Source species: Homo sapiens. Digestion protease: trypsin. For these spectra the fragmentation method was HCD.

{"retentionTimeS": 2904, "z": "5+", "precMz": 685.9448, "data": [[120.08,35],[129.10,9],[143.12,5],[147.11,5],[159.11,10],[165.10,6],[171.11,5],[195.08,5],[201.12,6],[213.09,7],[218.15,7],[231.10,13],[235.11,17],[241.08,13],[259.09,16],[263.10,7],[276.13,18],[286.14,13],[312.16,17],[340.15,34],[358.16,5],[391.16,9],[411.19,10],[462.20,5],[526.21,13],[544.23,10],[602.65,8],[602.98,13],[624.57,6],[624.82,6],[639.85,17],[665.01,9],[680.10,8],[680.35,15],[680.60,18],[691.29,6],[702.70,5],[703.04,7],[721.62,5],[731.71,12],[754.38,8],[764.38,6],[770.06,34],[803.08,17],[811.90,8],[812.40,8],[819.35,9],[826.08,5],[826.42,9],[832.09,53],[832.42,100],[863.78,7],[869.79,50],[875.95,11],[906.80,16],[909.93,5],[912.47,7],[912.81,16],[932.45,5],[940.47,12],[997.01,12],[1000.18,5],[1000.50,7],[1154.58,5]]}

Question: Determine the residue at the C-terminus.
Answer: Lysine (K)

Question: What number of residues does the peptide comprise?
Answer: Residues: 30.

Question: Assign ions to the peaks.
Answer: 147.11 = y(1), 218.15 = y(2), 639.85 = y(11)²⁺, 754.38 = y(13)²⁺, 811.90 = y(14)²⁺, 875.95 = y(15)²⁺, 940.47 = y(16)²⁺, 997.01 = y(17)²⁺, 665.01 = y(17)³⁺, 702.70 = y(18)³⁺, 731.71 = y(19)³⁺, 1154.58 = y(20)²⁺, 770.06 = y(20)³⁺, 803.08 = y(21)³⁺, 832.09 = y(22)³⁺, 869.79 = y(23)³⁺, 912.47 = y(24)³⁺, 259.09 = b(2), 358.16 = b(3), 544.23 = b(5), 691.29 = b(6), 819.35 = b(7), 129.10 = y(1)-H2O, 201.12 = y(2)-NH3, 241.08 = b(2)-H2O, 340.15 = b(3)-H2O, 411.19 = b(4)-H2O, 526.21 = b(5)-H2O, 231.10 = a(2), 143.12 = VA-CO internal, 171.11 = VA internal, 213.09 = PD internal, 235.11 = DF-CO internal, 263.10 = DF internal, 276.13 = FQ internal, 286.14 = VAD internal, 391.16 = DFQ internal, 462.20 = ADFQ internal, 120.08 = immonium F, 703.04 = y(18)³⁺ 13C, 812.40 = y(14)²⁺ 13C, 832.42 = y(22)³⁺ 13C, 912.81 = y(24)³⁺ 13C

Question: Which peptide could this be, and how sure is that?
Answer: EEVADFQLSVDSLLEKDNDHSRPDIQVQAK [firm, 99%]

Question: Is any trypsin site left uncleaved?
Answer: 1, namely after K16.

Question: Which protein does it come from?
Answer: Probable arginine--tRNA ligase, mitochondrial (RARS2, Q5T160), residues 37 to 66.

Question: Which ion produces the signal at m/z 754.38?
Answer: mz=754.38; ion=y(13)²⁺; description=the last 13 residues (NDHSRPDIQVQAK), charge 2+

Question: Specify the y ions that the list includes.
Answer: y1, y2, y11, y13, y14, y15, y16, y17, y18, y19, y20, y21, y22, y23 and y24.